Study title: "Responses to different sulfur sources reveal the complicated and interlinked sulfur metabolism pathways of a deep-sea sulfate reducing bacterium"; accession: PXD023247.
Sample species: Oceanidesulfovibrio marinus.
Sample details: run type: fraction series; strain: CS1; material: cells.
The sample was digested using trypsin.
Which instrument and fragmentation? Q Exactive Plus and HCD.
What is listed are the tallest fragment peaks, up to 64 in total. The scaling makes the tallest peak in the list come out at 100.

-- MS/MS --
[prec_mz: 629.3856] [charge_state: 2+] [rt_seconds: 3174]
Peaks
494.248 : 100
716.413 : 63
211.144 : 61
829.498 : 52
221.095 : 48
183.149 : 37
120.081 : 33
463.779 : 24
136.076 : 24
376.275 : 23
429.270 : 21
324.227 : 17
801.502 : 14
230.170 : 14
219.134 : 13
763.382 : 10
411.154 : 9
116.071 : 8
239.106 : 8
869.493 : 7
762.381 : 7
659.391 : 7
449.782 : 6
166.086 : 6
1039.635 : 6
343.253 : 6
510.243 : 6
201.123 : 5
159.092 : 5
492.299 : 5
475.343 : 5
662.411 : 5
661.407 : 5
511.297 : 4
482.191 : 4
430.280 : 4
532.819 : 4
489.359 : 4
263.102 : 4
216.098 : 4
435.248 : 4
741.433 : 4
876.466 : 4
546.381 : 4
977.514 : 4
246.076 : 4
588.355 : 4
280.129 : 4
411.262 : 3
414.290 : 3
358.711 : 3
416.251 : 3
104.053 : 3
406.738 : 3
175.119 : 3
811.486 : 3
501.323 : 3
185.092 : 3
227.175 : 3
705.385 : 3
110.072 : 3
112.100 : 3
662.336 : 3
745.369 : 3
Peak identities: y2-H2O (201.123) | int SAG (216.098) | y2 (219.134) | cleaved tag (230.170) | int IPL (324.227) | b1 (343.253) | y4-H2O (411.262) | b2 (414.290) | y4 (429.270) | b3 (501.323) | b4 (588.355) | b5 (659.391) | b6 (716.413) | a7 (801.502) | b7-H2O (811.486) | b7 (829.498) | b9 (1039.635)
Possible peptides:
1. (+229.16)-IASSAGIPLLS | 0.99
Modifications: a TMT 6/10/11-plex tag on the N-terminus | Elemental formula: C54[13C]4H101N12[15N]O17 | Cleavages seen: 8 of 10 | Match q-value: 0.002 | Neutral mass: 1256.757 Da